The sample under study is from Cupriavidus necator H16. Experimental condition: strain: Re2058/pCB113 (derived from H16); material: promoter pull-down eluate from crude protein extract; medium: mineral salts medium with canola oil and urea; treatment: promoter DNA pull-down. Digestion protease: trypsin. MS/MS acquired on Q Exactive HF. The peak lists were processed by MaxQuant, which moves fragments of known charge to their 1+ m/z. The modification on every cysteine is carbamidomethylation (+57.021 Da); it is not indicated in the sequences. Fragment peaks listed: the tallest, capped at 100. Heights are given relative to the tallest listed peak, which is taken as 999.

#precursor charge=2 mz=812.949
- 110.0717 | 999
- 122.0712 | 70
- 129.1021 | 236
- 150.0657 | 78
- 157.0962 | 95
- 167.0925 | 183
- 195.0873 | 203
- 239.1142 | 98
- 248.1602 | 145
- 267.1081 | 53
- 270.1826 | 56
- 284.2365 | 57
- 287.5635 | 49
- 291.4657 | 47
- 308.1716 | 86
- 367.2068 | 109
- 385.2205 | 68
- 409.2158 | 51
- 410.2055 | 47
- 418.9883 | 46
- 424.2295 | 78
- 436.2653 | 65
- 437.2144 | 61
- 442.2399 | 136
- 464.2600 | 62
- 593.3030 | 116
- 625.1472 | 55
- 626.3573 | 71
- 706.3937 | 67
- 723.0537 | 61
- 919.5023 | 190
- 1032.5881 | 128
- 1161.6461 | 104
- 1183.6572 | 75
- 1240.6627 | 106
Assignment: GVLGHELGHVALGHTK, probability 0.99
Modifications: none
Chemical formula: C72H117N23O20
Theoretical neutral mass: 1623.8845 Da
Matched intensity: 88%
Cleavages seen: 9 of 15
Neutral mass: 1623.883 Da
Order not fixed by the main ion series: G1-V2, G4-H5, G8-V10, A11-L12, T15-K16
Interpreted peaks: 110.07 -> Imm-H, 129.10 -> a(2), 157.10 -> b(2), 167.09 -> int. GH-CO, 195.09 -> int. GH, 239.11 -> int. HT, 248.16 -> y(2), 267.11 -> int. HE, 270.18 -> b(3), 308.17 -> int. LGH, 367.21 -> y(3)-H2O, 385.22 -> y(3), 409.22 -> int. LGHT, 424.23 -> y(4)-H2O, 436.27 -> a(5), 437.21 -> int. LGHE, 442.24 -> y(4), 464.26 -> b(5), 593.30 -> b(6), 626.36 -> y(6), 706.39 -> b(7), 919.50 -> y(9), 1032.59 -> y(10), 1161.65 -> y(11), 1183.66 -> b(12), 1240.66 -> b(13)